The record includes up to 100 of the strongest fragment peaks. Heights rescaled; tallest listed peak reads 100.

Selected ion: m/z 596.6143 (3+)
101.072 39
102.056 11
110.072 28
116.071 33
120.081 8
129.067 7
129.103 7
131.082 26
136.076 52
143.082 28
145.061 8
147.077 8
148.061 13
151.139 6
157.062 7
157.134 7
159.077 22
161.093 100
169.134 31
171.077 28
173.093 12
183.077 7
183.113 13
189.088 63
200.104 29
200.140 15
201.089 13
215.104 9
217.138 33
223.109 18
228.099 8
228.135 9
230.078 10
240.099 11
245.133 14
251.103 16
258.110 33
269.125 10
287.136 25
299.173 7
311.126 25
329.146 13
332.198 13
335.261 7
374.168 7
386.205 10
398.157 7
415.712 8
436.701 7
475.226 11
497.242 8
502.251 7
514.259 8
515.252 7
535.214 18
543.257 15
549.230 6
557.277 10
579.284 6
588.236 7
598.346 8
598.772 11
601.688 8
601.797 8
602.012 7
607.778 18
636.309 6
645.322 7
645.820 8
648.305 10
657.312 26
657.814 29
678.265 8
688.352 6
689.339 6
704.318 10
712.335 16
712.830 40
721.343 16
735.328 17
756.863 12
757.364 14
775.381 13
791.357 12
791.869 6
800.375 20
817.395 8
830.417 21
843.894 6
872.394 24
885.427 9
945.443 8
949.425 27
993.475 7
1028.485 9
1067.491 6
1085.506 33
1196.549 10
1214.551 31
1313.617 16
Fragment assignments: 101.072 -> imm. Q; 102.056 -> imm. E; 110.072 -> imm. H; 131.082 -> int SA-CO; 136.076 -> imm. Y; 148.061 -> y1; 159.077 -> int SA; 161.093 -> a2; 171.077 -> b2-H2O; 189.088 -> b2; 200.104 -> int AQ; 200.140 -> int QV-CO; 223.109 -> int SY-CO; 228.135 -> int QV; 251.103 -> int SY; 258.110 -> b3-H2O; 269.125 -> int SAQ-H2O; 287.136 -> int SAQ; 299.173 -> int AQV; 311.126 -> y2; 329.146 -> b4-H2O; 374.168 -> int SSAQ; 386.205 -> int SAQV; 398.157 -> y3; 436.701 -> y7^2; 535.214 -> y4; 543.257 -> y10^2; 598.772 -> y11-H2O^2; 607.778 -> y11^2; 648.305 -> y5; 657.312 -> y12^2; 657.814 -> y12^2 iso1; 712.335 -> y13-H2O^2; 712.830 -> y13-NH3^2; 721.343 -> y13^2; 735.328 -> y6; 756.863 -> y14^2; 757.364 -> y14^2 iso1; 791.869 -> y15-NH3^2; 800.375 -> y15^2; 843.894 -> y16^2; 872.394 -> y7; 1028.485 -> y9; 1067.491 -> y10-H2O; 1085.506 -> y10; 1196.549 -> y11-H2O; 1214.551 -> y11; 1313.617 -> y12
Top hit: TSSAQVEGGVHSLHSYE
Estimated probability: 0.99
PTMs: none
Elemental formula: C75H114N22O29
Calculated monoisotopic mass: 1786.8122 Da
Explained intensity: 64%
Bond coverage: 15 of 16
Order taken from the database: G9-V10

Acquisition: The sample was prepared from Homo sapiens. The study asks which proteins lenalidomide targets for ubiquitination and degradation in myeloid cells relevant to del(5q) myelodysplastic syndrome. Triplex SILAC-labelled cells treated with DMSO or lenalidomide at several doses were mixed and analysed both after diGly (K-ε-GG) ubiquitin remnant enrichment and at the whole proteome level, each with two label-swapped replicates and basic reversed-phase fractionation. The sample: extract: whole proteome; method: triplex SILAC (light/medium/heavy), basic reversed-phase fractionation, Q Exactive; silac mix: light DMSO, medium lenalidomide 1 uM, heavy lenalidomide 10 uM; fraction: 14. Dissociation method: HCD.